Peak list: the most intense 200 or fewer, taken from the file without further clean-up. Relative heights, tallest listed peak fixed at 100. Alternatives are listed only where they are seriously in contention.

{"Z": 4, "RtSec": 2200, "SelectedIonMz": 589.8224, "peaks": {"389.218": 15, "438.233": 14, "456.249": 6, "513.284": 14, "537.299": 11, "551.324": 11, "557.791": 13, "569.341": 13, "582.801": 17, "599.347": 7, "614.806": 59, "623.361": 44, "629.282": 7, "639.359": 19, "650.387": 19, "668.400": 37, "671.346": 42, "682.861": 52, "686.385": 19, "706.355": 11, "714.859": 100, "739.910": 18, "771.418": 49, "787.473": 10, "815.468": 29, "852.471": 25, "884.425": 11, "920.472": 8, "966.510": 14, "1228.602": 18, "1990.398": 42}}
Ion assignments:
456.25: PLSGT internal
551.32: b6-18
557.79: y9(2+)
582.80: y10-64(2+)
614.81: y10(2+)
623.36: y5
650.39: b7-18
668.40: b7
671.35: y11(2+)
682.86: y12-64(2+)
706.36: y12-17(2+)
714.86: y12(2+)
787.47: a8
815.47: b8
1228.60: y10
Hits:
1) LPLSGTVFLSLNDM(+15.99)TKPHLEK [0.90]
PTMs: oxidation on M14 | Monoisotopic mass: 2355.2508 Da | Share of listed intensity explained: 62% | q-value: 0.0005 | Observed mass: 2355.260 Da | Order taken from the database: L1-V7, D13-K16, P17-K21

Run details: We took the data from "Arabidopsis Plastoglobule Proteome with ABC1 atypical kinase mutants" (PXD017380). Sample source (organism): Arabidopsis thaliana. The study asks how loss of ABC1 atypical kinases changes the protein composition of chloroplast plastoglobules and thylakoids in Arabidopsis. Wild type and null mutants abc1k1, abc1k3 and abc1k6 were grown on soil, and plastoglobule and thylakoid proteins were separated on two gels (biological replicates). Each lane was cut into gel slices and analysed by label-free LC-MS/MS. Conditions of this sample: strain: Col-0; time: 2.5 weeks growth; medium: soil, 16 hour photoperiod. Proteolysis was carried out with trypsin. The experiment used Q Exactive as its mass spectrometer.